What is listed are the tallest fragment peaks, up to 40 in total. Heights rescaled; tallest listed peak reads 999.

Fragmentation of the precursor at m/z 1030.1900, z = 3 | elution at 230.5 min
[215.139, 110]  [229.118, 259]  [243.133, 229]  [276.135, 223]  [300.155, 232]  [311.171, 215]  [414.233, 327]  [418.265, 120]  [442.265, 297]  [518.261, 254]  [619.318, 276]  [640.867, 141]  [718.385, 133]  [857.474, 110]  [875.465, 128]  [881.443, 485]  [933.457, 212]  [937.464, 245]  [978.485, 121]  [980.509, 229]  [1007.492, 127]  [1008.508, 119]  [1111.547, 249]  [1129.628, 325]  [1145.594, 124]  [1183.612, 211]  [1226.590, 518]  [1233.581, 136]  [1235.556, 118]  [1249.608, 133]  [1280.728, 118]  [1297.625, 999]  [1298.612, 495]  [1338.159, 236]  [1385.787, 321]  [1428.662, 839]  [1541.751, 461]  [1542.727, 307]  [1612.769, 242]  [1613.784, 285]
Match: LQ(deam)AFISQLKLEGFALMADMVYVTQSAGR [high]
Mods: deamidation on Q2
Chemical formula: C139H222N34O41S2
Error: -9.4 ppm
Bond coverage: 12 of 27
Organism: Homo sapiens
Residues whose order the peaks leave open: L1-Q2, A3-F13, Q24-R28
Marked peaks: 215.139 is a2, 243.133 is b2, 276.135 is internal GFA, 300.155 is internal LEG, 442.265 is internal ISQL, 518.261 is y5, 619.318 is y6, 718.385 is y7, 881.443 is y8, 980.509 is y9, 1111.547 is y10, 1226.590 is y11, 1249.608 is y23-NH3²⁺, 1297.625 is y12, 1428.662 is y13, 1541.751 is y14, 1612.769 is y15, 1613.784 is y15 iso1

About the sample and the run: Derived from Homo sapiens. Recorded for this sample: strain: OVISE; material: cultured cells; genotype: ARID1A mutant with tet-inducible wild-type ARID1A; treatment: vehicle (DMSO); time: 96 h; medium: RPMI 1640 with 10% fetal calf serum. The peptide ions were fragmented by HCD.